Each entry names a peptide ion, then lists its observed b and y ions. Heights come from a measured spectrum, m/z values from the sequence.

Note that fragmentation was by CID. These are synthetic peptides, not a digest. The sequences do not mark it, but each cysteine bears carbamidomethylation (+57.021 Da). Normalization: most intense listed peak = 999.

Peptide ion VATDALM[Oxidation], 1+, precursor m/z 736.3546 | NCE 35
> 279.137/130 = y2
> 350.174/70 = y3
> 387.187/50 = b4
> 458.225/160 = b5
> 465.201/90 = y4
> 566.249/290 = y5
> 571.309/999 = b6
> 637.286/20 = y6

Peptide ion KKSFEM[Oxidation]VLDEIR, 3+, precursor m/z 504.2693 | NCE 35
> 175.119/50 = y1
> 246.152/10 = b4^2
> 257.197/20 = b2
> 288.203/400 = y2
> 323.182/100 = y5^2
> 344.229/70 = b3
> 372.716/50 = y6^2
> 384.191/120 = b6^2
> 417.246/220 = y3
> 433.726/310 = b7^2
> 446.234/110 = y7^2
> 490.268/290 = b8^2
> 491.298/230 = b4
> 510.755/10 = y8^2
> 532.273/999 = y4
> 547.781/140 = b9^2
> 584.289/10 = y9^2
> 612.302/340 = b10^2
> 620.340/80 = b5
> 627.805/30 = y10^2
> 645.357/869 = y5
> 668.844/30 = b11^2
> 691.853/180 = y11^2
> 744.425/250 = y6
> 767.376/60 = b6
> 866.444/60 = b7
> 891.460/20 = y7

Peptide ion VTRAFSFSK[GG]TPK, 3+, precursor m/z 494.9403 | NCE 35
> 147.113/30 = y1
> 173.110/20 = y3^2
> 201.123/40 = b2
> 214.634/10 = b4^2
> 244.166/210 = y2
> 288.169/30 = b5^2
> 294.179/50 = y4^2
> 331.685/80 = b6^2
> 337.695/450 = y5^2
> 345.213/340 = y3
> 357.224/50 = b3
> 405.219/130 = b7^2
> 411.229/380 = y6^2
> 428.262/90 = b4
> 448.735/190 = b8^2
> 454.745/150 = y7^2
> 528.280/20 = y8^2
> 563.798/60 = y9^2
> 569.804/270 = b9^2
> 575.330/250 = b5
> 587.351/549 = y4
> 620.328/180 = b10^2
> 641.849/140 = y10^2
> 662.362/450 = b6
> 668.854/100 = b11^2
> 674.383/999 = y5
> 692.373/370 = y11^2
> 809.430/320 = b7
> 821.452/140 = y6
> 896.462/60 = b8
> 908.484/40 = y7

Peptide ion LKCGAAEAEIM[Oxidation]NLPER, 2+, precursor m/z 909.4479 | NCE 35
> 304.162/20 = y2
> 401.214/889 = y3
> 402.217/400 = b3
> 459.238/10 = b4
> 509.255/10 = y8^2
> 514.298/230 = y4
> 530.276/130 = b5
> 595.781/20 = b11^2
> 601.313/200 = b6
> 628.341/300 = y5
> 644.814/20 = y11^2
> 730.355/410 = b7
> 757.871/70 = b14^2
> 775.377/480 = y6
> 788.858/260 = y14^2
> 801.392/330 = b8
> 822.392/20 = b15^2
> 852.906/260 = y15^2
> 888.461/649 = y7
> 930.435/250 = b9
> 1017.503/509 = y8
> 1043.519/360 = b10
> 1088.541/769 = y9
> 1190.554/90 = b11
> 1217.583/589 = y10
> 1288.620/599 = y11
> 1304.597/130 = b12
> 1359.657/120 = y12
> 1416.679/350 = y13
> 1417.681/999 = b13
> 1514.734/50 = b14
> 1576.709/390 = y14
> 1643.777/130 = b15

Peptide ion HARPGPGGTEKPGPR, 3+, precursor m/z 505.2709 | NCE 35
> 209.103/42 = b2
> 260.143/42 = b5^2
> 272.172/42 = y2
> 277.674/106 = y5^2
> 308.669/42 = b6^2
> 329.193/42 = y3
> 337.180/128 = b7^2
> 342.195/21 = y6^2
> 365.204/319 = b3
> 392.719/64 = y7^2
> 416.215/42 = b9^2
> 421.230/64 = y8^2
> 426.246/999 = y4
> 449.741/128 = y9^2
> 462.257/106 = b4
> 480.736/255 = b10^2
> 498.267/340 = y10^2
> 519.279/213 = b5
> 526.778/85 = y11^2
> 544.783/255 = b11^2
> 554.341/213 = y5
> 575.304/361 = y12^2
> 593.310/85 = b12^2
> 616.331/64 = b6
> 653.355/64 = y13^2
> 670.347/64 = b14^2
> 673.353/42 = b7
> 683.383/149 = y6
> 688.873/170 = y14^2
> 730.374/42 = b8
> 784.431/64 = y7
> 831.422/42 = b9
> 898.474/85 = y9
> 960.465/170 = b10
> 1088.560/21 = b11
> 1149.601/42 = y12

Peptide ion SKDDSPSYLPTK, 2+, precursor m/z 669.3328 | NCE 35
> 216.134/130 = b2
> 248.160/50 = y2
> 331.161/120 = b3
> 345.213/669 = y3
> 440.688/30 = b8^2
> 446.188/400 = b4
> 446.742/60 = y8^2
> 458.297/280 = y4
> 497.230/30 = b9^2
> 533.220/250 = b5
> 621.361/60 = y5
> 625.817/120 = y11^2
> 630.273/20 = b6
> 708.393/60 = y6
> 717.305/30 = b7
> 805.445/909 = y7
> 880.368/190 = b8
> 892.477/699 = y8
> 993.452/839 = b9
> 1007.504/360 = y9
> 1090.505/30 = b10
> 1122.531/999 = y10
> 1191.553/80 = b11

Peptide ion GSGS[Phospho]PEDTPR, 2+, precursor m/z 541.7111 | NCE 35
> 175.119/120 = y1
> 272.172/270 = y2
> 309.148/20 = y5^2
> 357.674/80 = y6^2
> 369.081/390 = b4
> 373.219/210 = y3
> 441.174/130 = y7^2
> 466.133/130 = b5
> 469.684/180 = y8^2
> 488.246/330 = y4
> 513.200/310 = y9^2
> 595.176/130 = b6
> 617.289/90 = y5
> 710.203/160 = b7
> 714.342/999 = y6
> 811.251/110 = b8
> 881.340/50 = y7
> 908.303/110 = b9
> 938.362/50 = y8
> 1025.394/10 = y9

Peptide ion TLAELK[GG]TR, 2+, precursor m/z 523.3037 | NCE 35
> 175.119/70 = y1
> 215.139/330 = b2
> 276.167/190 = y2
> 286.176/150 = b3
> 316.198/40 = y4^2
> 380.719/40 = y5^2
> 385.724/20 = b6^2
> 415.219/150 = b4
> 416.238/699 = y6^2
> 436.248/20 = b7^2
> 472.780/120 = y7^2
> 518.305/300 = y3
> 528.303/30 = b5
> 631.389/420 = y4
> 760.431/390 = y5
> 770.441/200 = b6
> 831.468/999 = y6
> 871.488/60 = b7

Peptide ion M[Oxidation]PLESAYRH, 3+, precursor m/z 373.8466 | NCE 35
> 156.077/266 = y1
> 238.124/67 = y3^2
> 245.095/67 = b2
> 273.643/200 = y4^2
> 312.178/133 = y2
> 317.159/466 = y5^2
> 358.180/200 = b3
> 381.680/599 = y6^2
> 438.222/466 = y7^2
> 475.241/400 = y3
> 482.731/466 = b8^2
> 487.222/999 = b4
> 546.278/67 = y4
> 574.254/133 = b5
> 633.310/67 = y5